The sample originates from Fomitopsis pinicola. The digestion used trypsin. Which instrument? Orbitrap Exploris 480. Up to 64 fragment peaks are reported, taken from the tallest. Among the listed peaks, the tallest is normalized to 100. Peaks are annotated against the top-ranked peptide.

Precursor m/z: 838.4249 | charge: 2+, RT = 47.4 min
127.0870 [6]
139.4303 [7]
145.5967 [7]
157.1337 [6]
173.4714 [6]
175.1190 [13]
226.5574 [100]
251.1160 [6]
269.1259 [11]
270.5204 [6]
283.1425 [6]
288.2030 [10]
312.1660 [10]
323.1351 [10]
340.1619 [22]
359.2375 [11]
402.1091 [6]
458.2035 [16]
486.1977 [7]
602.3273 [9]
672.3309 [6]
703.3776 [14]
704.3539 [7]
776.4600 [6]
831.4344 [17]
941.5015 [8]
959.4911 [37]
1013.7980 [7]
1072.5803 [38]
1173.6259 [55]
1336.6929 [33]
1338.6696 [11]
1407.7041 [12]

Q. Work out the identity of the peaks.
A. 175.1190 -> y1 +R, 288.2030 -> y2 +L, 359.2375 -> y3 +A, 602.3273 -> y5 +QD, 703.3776 -> y6 +T, 831.4344 -> y7 +Q, 959.4911 -> y8 +Q, 1072.5803 -> y9 +I, 1173.6259 -> y10 +T, 269.1259 -> b3 +GPN, 251.1160 -> b3-H2O, 127.0870 -> a2

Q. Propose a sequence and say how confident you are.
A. GPNPHTIQQTQDALR
Probability correct: 90%

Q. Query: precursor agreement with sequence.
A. Error in ppm: -5.1 (calculated m/z 838.4292).